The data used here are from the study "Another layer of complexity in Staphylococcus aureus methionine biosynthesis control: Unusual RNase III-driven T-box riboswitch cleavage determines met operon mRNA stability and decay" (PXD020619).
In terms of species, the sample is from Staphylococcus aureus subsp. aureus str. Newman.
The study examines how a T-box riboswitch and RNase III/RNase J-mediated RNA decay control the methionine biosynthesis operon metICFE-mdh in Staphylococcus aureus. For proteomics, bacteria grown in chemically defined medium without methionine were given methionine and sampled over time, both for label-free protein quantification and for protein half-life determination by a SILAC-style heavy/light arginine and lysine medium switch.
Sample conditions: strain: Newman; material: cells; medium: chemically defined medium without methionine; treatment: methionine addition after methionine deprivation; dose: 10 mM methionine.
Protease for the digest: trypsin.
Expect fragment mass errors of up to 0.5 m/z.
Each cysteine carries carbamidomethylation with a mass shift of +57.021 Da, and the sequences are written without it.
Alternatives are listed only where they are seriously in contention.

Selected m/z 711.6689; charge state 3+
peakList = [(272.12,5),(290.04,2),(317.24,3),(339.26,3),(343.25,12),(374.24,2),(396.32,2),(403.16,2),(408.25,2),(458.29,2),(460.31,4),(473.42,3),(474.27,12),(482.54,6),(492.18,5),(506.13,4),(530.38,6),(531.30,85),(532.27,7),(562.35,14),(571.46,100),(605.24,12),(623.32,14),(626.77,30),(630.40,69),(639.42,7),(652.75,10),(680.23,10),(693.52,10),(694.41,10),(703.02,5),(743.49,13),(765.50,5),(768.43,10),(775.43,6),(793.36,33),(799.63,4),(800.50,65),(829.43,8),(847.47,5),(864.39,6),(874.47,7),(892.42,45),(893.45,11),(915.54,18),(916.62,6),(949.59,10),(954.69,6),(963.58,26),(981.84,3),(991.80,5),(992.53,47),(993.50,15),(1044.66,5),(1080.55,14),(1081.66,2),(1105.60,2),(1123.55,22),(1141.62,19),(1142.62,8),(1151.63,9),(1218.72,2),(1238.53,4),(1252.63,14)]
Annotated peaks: 396.32 -> y_4, 639.42 -> y_6 +NE, 768.43 -> y_7 +E, 915.54 -> y_8 +F, 458.29 -> y_8++, 1044.66 -> y_9 +E, 1141.62 -> y_10 +P, 571.46 -> y_10++, 652.75 -> y_11++ +Y, 949.59 -> y_16++, 829.43 -> b_7, 992.53 -> b_8 +Y, 1218.72 -> b_10 +PE, 954.69 -> b_16++, 1123.55 -> y_10-H2O, 562.35 -> y_10-H2O++, 916.62 -> y_8 isotope, 993.50 -> b_8 isotope, 1142.62 -> y_10 isotope
ID: VK[Label:13C(6)15N(2)]GNCDFYPEFENEAVAK[Label:13C(6)15N(2)]
Estimated confidence: confident
Runners-up: none close
Modifications: a heavy SILAC label on K2 and a heavy SILAC label on K18
Elemental formula: C82[13C]12H137N19[15N]4O31S
Precursor mass error: -0.3 ppm
Cleavages seen: 9 of 17
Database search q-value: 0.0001
Measured neutral mass: 2131.985 Da
Order taken from the database: V1-K2, G3-F7, N13-E14, A15-V16, A17-K18